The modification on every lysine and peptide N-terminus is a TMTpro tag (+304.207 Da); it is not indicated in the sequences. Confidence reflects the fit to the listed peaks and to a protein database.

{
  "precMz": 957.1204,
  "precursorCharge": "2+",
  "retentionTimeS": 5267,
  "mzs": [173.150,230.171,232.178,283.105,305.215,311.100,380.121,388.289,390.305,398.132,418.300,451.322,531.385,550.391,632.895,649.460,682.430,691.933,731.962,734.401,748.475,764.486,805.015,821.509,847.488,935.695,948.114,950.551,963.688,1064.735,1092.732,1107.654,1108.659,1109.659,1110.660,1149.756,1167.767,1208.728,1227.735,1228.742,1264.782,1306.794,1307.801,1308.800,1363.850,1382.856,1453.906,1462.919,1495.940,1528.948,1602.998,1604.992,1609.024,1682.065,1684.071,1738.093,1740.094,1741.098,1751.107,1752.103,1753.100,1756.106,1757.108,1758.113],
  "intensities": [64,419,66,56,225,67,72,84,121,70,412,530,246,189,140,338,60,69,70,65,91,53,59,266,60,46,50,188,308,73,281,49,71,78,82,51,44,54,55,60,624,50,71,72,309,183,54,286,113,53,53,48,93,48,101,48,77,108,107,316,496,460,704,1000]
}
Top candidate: LIKEGDVVK, 99%
Mods: only the fixed ones
Molecular formula: C69[13C]21H156N14[15N]6O23
Theoretical neutral mass: 1912.2179 Da
Mass error: +4.4 ppm
Intensity explained: 50%
Bonds covered: 8 of 8
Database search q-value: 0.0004
Source protein: ATP synthase F(1) complex subunit alpha, mitochondrial (Atp5f1a, Q03265)
Location: 124-132
Protein's organism: Mus musculus
Order not shown by the fragments: none
Annotated peaks: b6 1264.782, y1 451.322, b1 418.300, y3 649.460, b7 1363.850, b3 963.688, b8 1462.919, b4 1092.732, y5 821.509, b2 531.385, cleaved tag 305.215, y2 550.391, y6 950.551, y7 1382.856, b6++ 632.895, a1 390.305, y8 1495.940, y8++ 748.475, a4 1064.735, b8++ 731.962, y7++ 691.933, int. KEGD 734.401, b7++ 682.430, y4 764.486, b5 1149.756, prec-H2O++ 948.114, a3 935.695

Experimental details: Organism(s): Mus musculus. The study examines how protein solubility in mouse cerebellum changes with age, profiling soluble and insoluble (insolubilome) tissue fractions. Samples were pooled in one 18-plex TMT set, and each run is one basic pH reverse phase fraction of that pooled mix. The sample: run type: fraction series; material: cerebellum; fraction: 20. Protease used: trypsin. Spectra from Orbitrap Exploris 480, fragmentation method HCD.